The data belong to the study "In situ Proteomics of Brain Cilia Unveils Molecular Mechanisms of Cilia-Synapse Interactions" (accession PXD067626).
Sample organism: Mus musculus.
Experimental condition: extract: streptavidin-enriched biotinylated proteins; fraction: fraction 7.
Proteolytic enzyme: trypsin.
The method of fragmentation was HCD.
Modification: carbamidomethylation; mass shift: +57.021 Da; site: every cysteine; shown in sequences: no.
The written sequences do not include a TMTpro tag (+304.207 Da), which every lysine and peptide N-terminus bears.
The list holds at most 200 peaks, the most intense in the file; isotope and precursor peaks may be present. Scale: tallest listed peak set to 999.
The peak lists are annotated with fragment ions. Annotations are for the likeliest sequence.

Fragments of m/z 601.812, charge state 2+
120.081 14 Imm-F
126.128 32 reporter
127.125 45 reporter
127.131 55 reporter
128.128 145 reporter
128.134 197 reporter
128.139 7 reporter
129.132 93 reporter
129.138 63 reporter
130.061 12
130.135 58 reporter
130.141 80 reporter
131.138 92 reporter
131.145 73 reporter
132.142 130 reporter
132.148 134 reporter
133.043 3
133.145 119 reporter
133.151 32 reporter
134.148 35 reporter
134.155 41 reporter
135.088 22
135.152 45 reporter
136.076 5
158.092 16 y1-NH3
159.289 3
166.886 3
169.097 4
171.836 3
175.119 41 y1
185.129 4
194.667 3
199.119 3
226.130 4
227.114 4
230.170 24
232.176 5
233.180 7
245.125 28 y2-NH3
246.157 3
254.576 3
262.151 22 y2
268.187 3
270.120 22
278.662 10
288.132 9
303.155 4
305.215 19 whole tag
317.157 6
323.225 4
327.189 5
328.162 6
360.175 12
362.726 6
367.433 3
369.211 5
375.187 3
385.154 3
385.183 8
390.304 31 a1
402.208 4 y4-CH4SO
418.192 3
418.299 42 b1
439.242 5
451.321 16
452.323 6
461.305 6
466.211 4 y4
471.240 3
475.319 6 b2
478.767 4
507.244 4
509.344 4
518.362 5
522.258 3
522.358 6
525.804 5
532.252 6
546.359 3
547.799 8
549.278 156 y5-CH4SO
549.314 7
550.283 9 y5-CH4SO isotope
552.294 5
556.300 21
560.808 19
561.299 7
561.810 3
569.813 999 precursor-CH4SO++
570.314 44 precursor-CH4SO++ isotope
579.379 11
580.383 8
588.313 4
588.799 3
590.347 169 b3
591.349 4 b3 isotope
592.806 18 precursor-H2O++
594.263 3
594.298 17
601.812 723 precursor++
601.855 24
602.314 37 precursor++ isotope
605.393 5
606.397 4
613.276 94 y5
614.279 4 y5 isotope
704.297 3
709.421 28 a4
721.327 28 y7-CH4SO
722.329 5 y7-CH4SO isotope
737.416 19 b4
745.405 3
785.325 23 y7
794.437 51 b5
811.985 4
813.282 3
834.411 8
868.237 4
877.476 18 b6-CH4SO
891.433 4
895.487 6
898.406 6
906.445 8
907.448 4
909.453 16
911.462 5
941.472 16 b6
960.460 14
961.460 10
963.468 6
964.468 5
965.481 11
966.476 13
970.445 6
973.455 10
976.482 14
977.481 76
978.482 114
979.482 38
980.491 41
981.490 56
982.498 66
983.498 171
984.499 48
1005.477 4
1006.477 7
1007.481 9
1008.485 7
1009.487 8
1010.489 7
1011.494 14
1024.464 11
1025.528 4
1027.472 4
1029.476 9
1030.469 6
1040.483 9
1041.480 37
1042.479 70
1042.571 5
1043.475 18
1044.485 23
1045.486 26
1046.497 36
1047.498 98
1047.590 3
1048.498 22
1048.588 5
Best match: IGDFGM[+15.9949]SR - 99%
Molecular formula: C45[13C]7H84N12[15N]2O16S
Calculated monoisotopic mass: 1201.6086 Da
Share of listed intensity explained: 71%
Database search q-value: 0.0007
Neutral mass: 1201.609 Da